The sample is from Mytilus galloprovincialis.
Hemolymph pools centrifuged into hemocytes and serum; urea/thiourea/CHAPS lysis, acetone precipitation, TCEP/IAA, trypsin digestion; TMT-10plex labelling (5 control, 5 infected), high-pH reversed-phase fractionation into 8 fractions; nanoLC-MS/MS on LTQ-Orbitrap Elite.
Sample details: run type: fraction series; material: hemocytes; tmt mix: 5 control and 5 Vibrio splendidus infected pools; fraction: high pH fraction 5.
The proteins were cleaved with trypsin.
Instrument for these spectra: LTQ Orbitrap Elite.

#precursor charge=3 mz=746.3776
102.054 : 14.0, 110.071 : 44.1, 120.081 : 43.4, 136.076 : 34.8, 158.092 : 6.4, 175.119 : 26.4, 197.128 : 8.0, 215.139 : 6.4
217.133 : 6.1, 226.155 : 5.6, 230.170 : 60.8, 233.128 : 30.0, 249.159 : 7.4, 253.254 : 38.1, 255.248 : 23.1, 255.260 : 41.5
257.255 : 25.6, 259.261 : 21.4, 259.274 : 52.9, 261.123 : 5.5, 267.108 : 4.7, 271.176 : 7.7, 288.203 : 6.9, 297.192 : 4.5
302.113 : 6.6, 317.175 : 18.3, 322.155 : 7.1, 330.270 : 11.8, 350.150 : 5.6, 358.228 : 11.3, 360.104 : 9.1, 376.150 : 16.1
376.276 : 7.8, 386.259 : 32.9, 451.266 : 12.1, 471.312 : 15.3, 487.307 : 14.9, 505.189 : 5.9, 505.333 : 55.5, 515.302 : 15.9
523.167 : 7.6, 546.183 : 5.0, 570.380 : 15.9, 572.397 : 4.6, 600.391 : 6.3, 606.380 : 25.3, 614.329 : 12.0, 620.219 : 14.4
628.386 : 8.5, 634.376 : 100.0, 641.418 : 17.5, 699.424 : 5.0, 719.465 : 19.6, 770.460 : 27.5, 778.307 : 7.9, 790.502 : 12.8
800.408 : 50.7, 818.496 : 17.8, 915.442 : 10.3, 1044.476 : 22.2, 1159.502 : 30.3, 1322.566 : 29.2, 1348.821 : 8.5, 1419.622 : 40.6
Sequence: FK[TMT6plex]ELAPYDEDWYYIR
Probability: 0.99
Bond coverage: 12 of 14
Measured neutral mass: 2236.111 Da
Residues whose order the peaks leave open: F1-K2, L4-A5
Annotation: imm(E) (102.054); imm(F) (120.081); imm(Y) (136.076); y1-NH3 (158.092); y1 (175.119); whole tag (230.170); int(PY-CO) (233.128); int(PY) (261.123); y2-NH3 (271.176); y2 (288.203); int(DW) (302.113); int(WY-CO) (322.155); int(WY) (350.150); int(DED) (360.104); int(PYD) (376.150); y3 (451.266); int(K[TMT6plex]E) (487.307); int(PYDE) (505.189); b2 (505.333); int(YDED) (523.167); int(DEDW) (546.183); int(K[TMT6plex]EL) (600.391); a3 (606.380); y4 (614.329); int(PYDED) (620.219); b3 (634.376); a5 (790.502); y5 (800.408); b5 (818.496); y6 (915.442); y7 (1044.476); y8 (1159.502); y9 (1322.566); y10 (1419.622)